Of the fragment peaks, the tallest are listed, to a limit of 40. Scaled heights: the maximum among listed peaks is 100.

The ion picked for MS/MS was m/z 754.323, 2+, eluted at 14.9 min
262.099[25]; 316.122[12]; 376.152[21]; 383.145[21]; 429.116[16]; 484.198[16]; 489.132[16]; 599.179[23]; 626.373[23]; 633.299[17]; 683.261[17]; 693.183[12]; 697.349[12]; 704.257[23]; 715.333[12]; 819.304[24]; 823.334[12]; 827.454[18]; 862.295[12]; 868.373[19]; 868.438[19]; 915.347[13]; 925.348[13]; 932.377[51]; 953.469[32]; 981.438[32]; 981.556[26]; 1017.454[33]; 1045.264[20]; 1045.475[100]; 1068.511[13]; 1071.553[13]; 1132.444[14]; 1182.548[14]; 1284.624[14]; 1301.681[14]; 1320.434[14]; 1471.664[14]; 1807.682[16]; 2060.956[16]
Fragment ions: -
Suggested sequence: no reliable match
Neutral mass: 1506.631 Da

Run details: Organism of origin: Homo sapiens. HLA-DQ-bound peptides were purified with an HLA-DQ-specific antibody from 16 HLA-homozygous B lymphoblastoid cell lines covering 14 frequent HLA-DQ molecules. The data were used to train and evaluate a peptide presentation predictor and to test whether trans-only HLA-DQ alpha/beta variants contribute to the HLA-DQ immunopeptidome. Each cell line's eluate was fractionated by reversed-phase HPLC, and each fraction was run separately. Recorded for this sample: run type: fraction series; strain: IHW09031; material: HLA-homozygous B lymphoblastoid cells; medium: RPMI with 15% fetal bovine serum and sodium pyruvate; extract: HLA-DQ-bound peptides (SPVL3 antibody affinity eluate); fraction: RP-HPLC fraction 17. The peptides were analyzed without enzymatic digestion. Data were collected on TripleTOF 5600.